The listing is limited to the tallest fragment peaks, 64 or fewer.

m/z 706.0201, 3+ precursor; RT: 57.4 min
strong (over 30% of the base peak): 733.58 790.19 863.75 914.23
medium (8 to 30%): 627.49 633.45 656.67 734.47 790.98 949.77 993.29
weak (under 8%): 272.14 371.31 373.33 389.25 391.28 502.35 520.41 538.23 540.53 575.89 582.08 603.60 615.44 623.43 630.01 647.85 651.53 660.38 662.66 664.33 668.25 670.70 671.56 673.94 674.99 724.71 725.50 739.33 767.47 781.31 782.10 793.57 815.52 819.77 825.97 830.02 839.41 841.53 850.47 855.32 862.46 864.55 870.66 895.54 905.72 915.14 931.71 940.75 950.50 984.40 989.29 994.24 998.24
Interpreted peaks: 895.54 y6; 647.85 y10²⁺; 733.58 y12²⁺; 790.19 y13²⁺; 863.75 y14²⁺; 914.23 y15²⁺; 949.77 y16²⁺; 993.29 y17²⁺; 391.28 b4; 538.23 b5; 627.49 y16-H2O³⁺; 272.14 b3-H2O; 633.45 y16³⁺ or b6-H2O; 656.67 y17-H2O³⁺ or y17-NH3³⁺
Putative IDs: {"MSATFIGNNTAIQE[Carbamidomethyl]MFKR": "35%", "MSATFIGNNTAIQEM[Carbamidomethyl]FKR": "20%", "MSATFIGNNTAIQEMFK[Carbamidomethyl]R": "15%", "other": "30%"}
Neutral mass: 2115.038 Da

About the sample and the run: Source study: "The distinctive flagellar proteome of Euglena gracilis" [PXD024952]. The sample was sourced from Euglena gracilis. Conditions of this sample: strain: Z1; medium: Hutner's medium; material: flagellar fraction. Protein digestion was performed with trypsin. Fragmentation by CID; spectra measured on LTQ Orbitrap Velos. Expect fragment mass errors of up to 0.5 m/z.